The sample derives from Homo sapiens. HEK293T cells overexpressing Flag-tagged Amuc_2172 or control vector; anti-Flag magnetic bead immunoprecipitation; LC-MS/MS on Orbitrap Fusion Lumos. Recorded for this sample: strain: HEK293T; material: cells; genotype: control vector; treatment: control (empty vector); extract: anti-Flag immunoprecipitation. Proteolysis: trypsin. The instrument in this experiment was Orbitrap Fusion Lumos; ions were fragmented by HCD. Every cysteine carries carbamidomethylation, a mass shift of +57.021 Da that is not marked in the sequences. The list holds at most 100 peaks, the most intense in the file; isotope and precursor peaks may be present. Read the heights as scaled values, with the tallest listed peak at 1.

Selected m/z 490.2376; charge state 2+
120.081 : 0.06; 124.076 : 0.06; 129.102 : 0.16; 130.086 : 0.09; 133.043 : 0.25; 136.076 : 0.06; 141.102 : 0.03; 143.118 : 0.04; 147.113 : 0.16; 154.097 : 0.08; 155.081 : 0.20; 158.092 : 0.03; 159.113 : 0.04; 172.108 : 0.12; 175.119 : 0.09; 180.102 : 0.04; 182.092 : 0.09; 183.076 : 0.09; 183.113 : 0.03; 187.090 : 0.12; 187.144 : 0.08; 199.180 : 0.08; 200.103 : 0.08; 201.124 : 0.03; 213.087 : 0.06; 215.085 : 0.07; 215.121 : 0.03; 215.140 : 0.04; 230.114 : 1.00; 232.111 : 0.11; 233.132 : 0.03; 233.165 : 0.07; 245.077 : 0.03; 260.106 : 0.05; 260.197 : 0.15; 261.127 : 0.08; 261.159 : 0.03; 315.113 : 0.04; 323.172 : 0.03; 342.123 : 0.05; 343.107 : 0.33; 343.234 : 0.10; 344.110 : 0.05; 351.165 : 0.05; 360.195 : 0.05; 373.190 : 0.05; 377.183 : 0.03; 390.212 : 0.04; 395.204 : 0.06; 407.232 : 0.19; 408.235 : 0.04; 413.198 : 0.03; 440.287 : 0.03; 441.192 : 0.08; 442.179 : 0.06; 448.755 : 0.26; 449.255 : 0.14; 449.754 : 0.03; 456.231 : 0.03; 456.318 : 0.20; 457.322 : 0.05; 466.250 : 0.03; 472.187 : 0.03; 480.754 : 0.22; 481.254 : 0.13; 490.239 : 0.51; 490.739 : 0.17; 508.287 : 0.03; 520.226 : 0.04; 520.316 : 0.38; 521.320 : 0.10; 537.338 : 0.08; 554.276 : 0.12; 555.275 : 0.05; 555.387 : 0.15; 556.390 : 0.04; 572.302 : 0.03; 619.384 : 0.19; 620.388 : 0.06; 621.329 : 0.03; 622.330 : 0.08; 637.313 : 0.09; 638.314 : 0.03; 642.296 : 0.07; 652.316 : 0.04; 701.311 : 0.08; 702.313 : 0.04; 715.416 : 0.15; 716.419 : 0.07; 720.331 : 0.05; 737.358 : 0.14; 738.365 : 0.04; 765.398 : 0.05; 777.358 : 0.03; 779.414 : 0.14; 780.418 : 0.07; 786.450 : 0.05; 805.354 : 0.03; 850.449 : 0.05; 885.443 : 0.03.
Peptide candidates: unassigned
Neutral mass: 978.461 Da